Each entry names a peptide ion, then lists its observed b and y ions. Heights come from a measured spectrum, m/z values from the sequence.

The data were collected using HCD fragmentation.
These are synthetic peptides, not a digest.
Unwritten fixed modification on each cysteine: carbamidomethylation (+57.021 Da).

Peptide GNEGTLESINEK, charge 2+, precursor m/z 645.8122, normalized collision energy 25
147.113(100) [y1+];
172.072(680) [b2+];
276.155(110) [y2+];
301.114(400) [b3+];
358.136(90) [b4+];
390.198(430) [y3+];
416.724(20) [y7++];
459.183(160) [b5+];
467.248(20) [y8++];
495.759(10) [y9++];
503.282(170) [y4+];
560.280(210) [y10++];
572.267(80) [b6+];
590.314(880) [y5+];
617.302(40) [y11++];
701.310(30) [b7+];
719.357(1000) [y6+];
788.342(20) [b8+];
832.441(810) [y7+];
901.426(20) [b9+];
933.489(350) [y8+];
990.510(830) [y9+];
1119.553(210) [y10+];
1144.512(20) [b11+]

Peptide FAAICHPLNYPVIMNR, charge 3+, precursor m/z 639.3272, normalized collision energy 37
175.119(280) [y1+];
219.113(520) [b2+];
289.162(60) [y2+];
290.150(160) [b3+];
365.207(90) [y6++];
420.202(200) [y3+];
533.286(380) [y4+];
632.355(290) [y5+];
677.358(40) [y11++];
692.348(40) [b12++];
700.324(120) [b6+];
729.408(860) [y6+];
892.471(150) [y7+];
1006.514(160) [y8+];
1024.503(110) [b9+];
1119.598(100) [y9+];
1187.567(50) [b10+];
1216.651(1000) [y10+];
1353.710(70) [y11+]

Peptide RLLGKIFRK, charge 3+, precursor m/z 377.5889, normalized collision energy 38
147.113(100) [y1+];
225.645(10) [y3++];
270.192(780) [b2+];
282.187(50) [y4++];
303.214(150) [y2+];
341.242(70) [b6++];
346.234(10) [y5++];
383.277(330) [b3+];
440.298(720) [b4+];
450.282(1000) [y3+];
563.366(560) [y4+];
568.393(480) [b5+];
691.461(30) [y5+];
748.483(50) [y6+]

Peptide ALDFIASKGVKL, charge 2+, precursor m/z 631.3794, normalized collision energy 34
132.102(80) [y1+];
185.128(540) [b2+];
260.197(310) [y2+];
300.155(1000) [b3+];
351.729(20) [y7++];
359.265(20) [y3+];
408.271(50) [y8++];
416.287(130) [y4+];
447.224(340) [b4+];
481.805(60) [y9++];
539.319(130) [y10++];
544.382(130) [y5+];
560.308(50) [b5+];
595.861(50) [y11++];
631.414(300) [y6+];
702.451(750) [y7+];
718.377(20) [b7+];
815.535(400) [y8+];
903.493(80) [b9+];
962.603(200) [y9+];
1002.562(70) [b10+];
1077.630(370) [y10+]

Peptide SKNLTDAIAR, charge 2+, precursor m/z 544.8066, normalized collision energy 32
175.119(90) [y1+];
216.134(330) [b2+];
246.156(40) [y2+];
330.177(120) [b3+];
359.240(20) [y3+];
430.277(200) [y4+];
443.261(50) [b4+];
501.291(80) [y9++];
544.309(70) [b5+];
545.304(370) [y5+];
646.352(450) [y6+];
659.336(20) [b6+];
759.436(350) [y7+];
873.479(1000) [y8+]

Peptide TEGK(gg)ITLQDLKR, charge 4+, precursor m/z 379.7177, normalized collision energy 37
175.119(670) [y1+];
208.653(270) [y3++];
231.098(270) [b2+];
265.632(10) [b4++];
266.166(30) [y4++];
288.119(30) [b3+];
303.214(460) [y2+];
330.195(90) [y5++];
386.737(200) [y6++];
410.251(50) [y9+++];
416.298(680) [y3+];
437.261(220) [y7++];
493.269(20) [b8++];
493.803(70) [y8++];
530.257(20) [b4+];
531.325(830) [y4+];
607.325(20) [b10++];
659.383(1000) [y5+];
772.468(300) [y6+];
873.515(340) [y7+];
986.599(80) [y8+]

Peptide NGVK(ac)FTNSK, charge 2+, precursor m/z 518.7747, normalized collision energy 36
147.113(480) [y1+];
172.072(730) [b2+];
234.145(280) [y2+];
271.140(390) [b3+];
348.188(410) [y3+];
383.708(190) [y6++];
449.235(710) [y4+];
596.304(960) [y5+];
766.409(1000) [y6+];
865.478(80) [y7+];
922.499(40) [y8+]

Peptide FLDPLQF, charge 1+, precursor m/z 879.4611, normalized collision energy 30
166.086(400) [y1+];
261.160(390) [b2+];
294.145(710) [y2+];
376.187(500) [b3+];
473.239(230) [b4+];
504.282(1000) [y4+];
714.382(360) [b6+]

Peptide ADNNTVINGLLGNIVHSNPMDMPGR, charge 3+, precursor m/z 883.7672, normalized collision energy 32
175.119(60) [y1+];
187.071(80) [b2+];
232.140(20) [y2+];
301.114(100) [b3+];
329.193(360) [y3+];
415.157(120) [b4+];
460.234(1000) [y4+];
516.205(230) [b5+];
571.247(190) [y10++];
575.261(80) [y5+];
615.273(90) [b6+];
620.782(40) [y11++];
677.324(30) [y12++];
706.301(40) [y6+];
728.357(30) [b7+];
734.345(60) [y13++];
762.856(280) [y14++];
803.354(480) [y7+];
819.398(270) [y15++];
875.940(70) [y16++];
899.422(10) [b9+];
904.451(340) [y17++];
917.397(230) [y8+];
961.472(510) [y18++];
1004.429(500) [y9+];
1018.014(570) [y19++];
1067.548(180) [y20++];
1118.072(80) [y21++];
1141.488(640) [y10+];
1175.094(20) [y22++];
1240.556(390) [y11+];
1353.640(90) [y12+];
1467.683(40) [y13+];
1524.705(220) [y14+];
1637.789(90) [y15+];
1807.894(20) [y17+]

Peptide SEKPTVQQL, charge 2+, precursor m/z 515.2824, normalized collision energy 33
132.102(320) [y1+];
217.082(390) [b2+];
260.160(300) [y2+];
272.142(10) [b5++];
321.676(70) [b6++];
345.177(120) [b3+];
385.706(220) [b7++];
388.219(50) [y3+];
442.230(20) [b4+];
449.735(50) [b8++];
487.287(10) [y4+];
543.277(340) [b5+];
642.346(1000) [b6+];
685.388(150) [y6+];
770.404(510) [b7+];
813.483(220) [y7+];
898.463(120) [b8+]

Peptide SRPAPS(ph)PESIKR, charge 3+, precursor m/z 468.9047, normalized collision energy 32
175.119(340) [y1+];
208.653(30) [y3++];
244.140(150) [b2+];
252.169(220) [y4++];
255.145(40) [b5++];
303.214(190) [y2+];
365.216(310) [y6++];
412.230(1000) [b4+];
416.298(150) [y3+];
503.330(780) [y4+];
632.373(550) [y5+];
729.425(110) [y6+]

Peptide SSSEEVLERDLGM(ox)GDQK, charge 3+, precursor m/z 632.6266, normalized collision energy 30
147.113(150) [y1+];
175.071(390) [b2+];
275.171(240) [y2+];
391.146(50) [b4+];
447.220(60) [y4+];
518.248(80) [y9++];
520.189(30) [b5+];
582.769(160) [y10++];
594.255(30) [y5+];
639.311(400) [y11++];
651.277(130) [y6+];
688.846(380) [y12++];
753.367(470) [y13++];
764.361(40) [y7+];
817.888(300) [y14++];
861.404(1000) [y15++];
904.920(160) [y16++];
1132.512(40) [b10+]